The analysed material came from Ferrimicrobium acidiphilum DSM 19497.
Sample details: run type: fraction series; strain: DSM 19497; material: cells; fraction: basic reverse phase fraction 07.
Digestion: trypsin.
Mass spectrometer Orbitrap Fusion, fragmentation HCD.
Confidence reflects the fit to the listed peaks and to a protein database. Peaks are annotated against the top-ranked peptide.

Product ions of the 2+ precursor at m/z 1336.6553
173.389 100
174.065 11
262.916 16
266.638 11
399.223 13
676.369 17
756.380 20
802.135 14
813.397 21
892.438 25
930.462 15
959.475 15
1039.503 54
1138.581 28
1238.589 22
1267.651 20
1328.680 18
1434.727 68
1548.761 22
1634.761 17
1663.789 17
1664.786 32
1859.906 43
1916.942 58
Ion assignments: 676.369 y6 | 892.438 y8 +SE | 1039.503 y9 +F | 1138.581 y10 +V | 1434.727 y13 +PAQ | 1548.761 y14 +N | 1663.789 y15 +D | 1859.906 y17 +PV | 930.462 y17++ | 1916.942 y18 +G | 399.223 b4 | 756.380 b7 +Q(deam)DL | 813.397 b8 +G | 1238.589 b12 | 1664.786 y15 iso1
What it could be:
  GLVQ(deam)Q(deam)DLGPVDNPAQVFSETSLEAR 85%
Mods: deamidation on Q4 and deamidation on Q5 | Monoisotopic mass: 2671.2977 Da | Protein: Molybdate ABC transporter periplasmic substrate-binding protein (FEAC_29540, A0A0D8FQA8) | Taxon: Ferrimicrobium acidiphilum | Residues whose order the peaks leave open: G1-Q4, Q5-L7, P9-V10, P13-Q15, S18-E19, T20-R25